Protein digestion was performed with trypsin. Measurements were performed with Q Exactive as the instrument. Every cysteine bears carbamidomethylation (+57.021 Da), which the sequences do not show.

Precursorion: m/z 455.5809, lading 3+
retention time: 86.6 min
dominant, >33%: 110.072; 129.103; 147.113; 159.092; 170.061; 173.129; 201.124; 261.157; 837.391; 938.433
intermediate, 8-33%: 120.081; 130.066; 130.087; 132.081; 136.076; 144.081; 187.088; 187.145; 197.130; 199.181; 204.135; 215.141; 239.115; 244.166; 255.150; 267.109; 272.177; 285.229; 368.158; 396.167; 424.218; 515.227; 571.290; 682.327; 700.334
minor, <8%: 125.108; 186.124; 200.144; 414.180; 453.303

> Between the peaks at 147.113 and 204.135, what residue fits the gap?
That is a gap of 57.022, so it matches glycine (G) (residue mass 57.021).

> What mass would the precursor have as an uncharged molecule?
1363.721 Da. Working: subtract the proton mass 1.00728 from the m/z, then multiply by 3.

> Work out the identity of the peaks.
m/z 147.11: y1
m/z 204.14: y2
m/z 261.16: y3
m/z 424.22: y4
m/z 571.29: y5
m/z 700.33: y6
m/z 837.39: y7
m/z 938.43: y8
m/z 201.12: b2
m/z 129.10: y1-H2O
m/z 130.09: y1-NH3
m/z 186.12: y2-H2O
m/z 682.33: y6-H2O
m/z 173.13: a2
m/z 187.15: internal LT-CO
m/z 197.13: internal LT-H2O
m/z 215.14: internal LT
m/z 239.12: internal TH
m/z 267.11: internal HE
m/z 368.16: internal THE
m/z 396.17: internal HEF-H2O
m/z 414.18: internal HEF
m/z 515.23: internal THEF
m/z 110.07: imm. H
m/z 120.08: imm. F
m/z 136.08: imm. Y

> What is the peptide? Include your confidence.
LSLLTHEFYGGK (0.99)

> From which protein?
Malate dehydrogenase (Oxaloacetate-decarboxylating) (HMPREF9195_00503, A0AA87NTG2, Treponema medium), residues 35 to 46.